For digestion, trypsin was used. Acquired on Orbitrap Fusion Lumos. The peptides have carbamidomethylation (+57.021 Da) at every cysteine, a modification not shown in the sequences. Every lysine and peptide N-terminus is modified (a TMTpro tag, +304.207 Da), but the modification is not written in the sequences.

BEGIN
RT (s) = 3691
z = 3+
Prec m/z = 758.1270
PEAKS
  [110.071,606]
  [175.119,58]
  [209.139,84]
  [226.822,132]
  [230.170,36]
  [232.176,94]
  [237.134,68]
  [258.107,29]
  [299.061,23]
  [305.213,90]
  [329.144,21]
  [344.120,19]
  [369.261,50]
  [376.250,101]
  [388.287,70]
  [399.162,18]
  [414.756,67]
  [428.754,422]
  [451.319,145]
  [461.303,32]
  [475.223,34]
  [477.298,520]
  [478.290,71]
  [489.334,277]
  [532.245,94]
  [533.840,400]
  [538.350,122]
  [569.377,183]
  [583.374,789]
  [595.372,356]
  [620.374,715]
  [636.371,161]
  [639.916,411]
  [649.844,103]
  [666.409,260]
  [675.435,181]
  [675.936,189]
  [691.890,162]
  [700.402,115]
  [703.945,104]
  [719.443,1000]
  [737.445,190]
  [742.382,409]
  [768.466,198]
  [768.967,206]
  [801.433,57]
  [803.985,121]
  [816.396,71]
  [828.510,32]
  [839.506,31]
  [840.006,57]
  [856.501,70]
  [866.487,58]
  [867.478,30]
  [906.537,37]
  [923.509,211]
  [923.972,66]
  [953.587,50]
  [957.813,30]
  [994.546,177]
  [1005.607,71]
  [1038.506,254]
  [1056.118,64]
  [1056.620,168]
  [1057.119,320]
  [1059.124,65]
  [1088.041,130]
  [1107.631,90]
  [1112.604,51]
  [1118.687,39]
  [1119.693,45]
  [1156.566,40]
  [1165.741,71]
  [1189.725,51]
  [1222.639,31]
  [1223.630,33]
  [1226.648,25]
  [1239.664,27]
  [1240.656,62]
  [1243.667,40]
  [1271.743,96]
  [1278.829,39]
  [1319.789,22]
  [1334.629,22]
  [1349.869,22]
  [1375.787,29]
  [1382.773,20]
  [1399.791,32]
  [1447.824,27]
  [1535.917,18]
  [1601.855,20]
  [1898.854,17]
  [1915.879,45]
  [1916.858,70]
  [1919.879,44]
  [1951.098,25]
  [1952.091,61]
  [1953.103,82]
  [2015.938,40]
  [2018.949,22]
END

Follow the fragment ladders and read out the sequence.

The precursor ion at m/z 758.1270 carries charge 3+, so its neutral mass is 2271.359 Da.

y-ion ladder, read starting at the C-terminus, from H2O plus a proton (19.018):
y1 451.319: +432.301 = K(+304.21)
y2 538.350: +87.031 = S
y3 595.372: +57.022 = G
y4 666.409: +71.037 = A
y5 737.445: +71.036 = A
y6 866.487: +129.042 = E
y7 923.509: +57.022 = G
y8 994.546: +71.037 = A
y9 1107.631: +113.085 = L/I
y11 1319.789: +212.158 = a gap that may be L/I + V (this step gives no order)
Mass difference, last y ion to MH+: 952.58 = a stretch that the mass alone does not identify

Start at 1.007 (a proton) and follow the b series from the N-terminus:
b(n) 953.587: +952.580 = a stretch that the mass alone does not identify
b(n) 1165.741: +212.154 = a gap that may be L/I + V (this step gives no order)
b(n) 1278.829: +113.088 = L/I
b(n) 1349.869: +71.040 = A
b(n) 1535.917: +186.048 = a gap that may be A + D, or E + G (this step gives no order)

Sequence with mass gaps: <gap 952.580><gap 212.154>LAGEAAGSK. I and L are not distinguished.

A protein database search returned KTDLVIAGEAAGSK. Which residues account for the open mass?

[TMTpro]-K[TMTpro]TD accounts for the 952.580 gap (calc. 952.584).
LV accounts for the 212.154 gap (calc. 212.152).
Its calculated mass is 2271.362 Da, and the precursor gives 2271.359.

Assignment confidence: 0.99
Peak identities:
| m/z | ion |
|---|---|
| 583.374 | b5++ |
| 477.298 | b3++ |
| 639.916 | b6++ |
| 533.840 | b4++ |
| 595.372 | y3 |
| 666.409 | y4 |
| 923.509 | y7 |
| 768.967 | b9++ iso1 |
| 768.466 | b9++ |
| 737.445 | y5 |
| 675.936 | b7++ iso1 |
| 675.435 | b7++ |
| 994.546 | y8 |
| 451.319 | y1 |
| 538.350 | y2 |
| 803.985 | b10++ |
| 703.945 | b8++ |
| 1107.631 | y9 |
| 305.213 | tag ion |
| 1165.741 | b5 |
| 866.487 | y6 |
| 840.006 | b11++ iso1 |
| 953.587 | b3 |
| 369.261 | b1++ |
| 1278.829 | b6 |
| 839.506 | b11++ |
| 258.107 | internal AGE |
| 1319.789 | y11 |
| 1349.869 | b7 |
| 329.144 | internal AGEA |
| 1535.917 | b9 |
Probably mixed in: ALMVHVGGDNMSDQPKPLGGGGER, 4+, precursor 758.40. Ions: y1 175.119, y5 475.223, b2 489.334, y6 532.245, b3 620.374, b4 719.443, y8 742.382, b5 856.501, y10 1271.743, y11 1399.791, y13 1601.855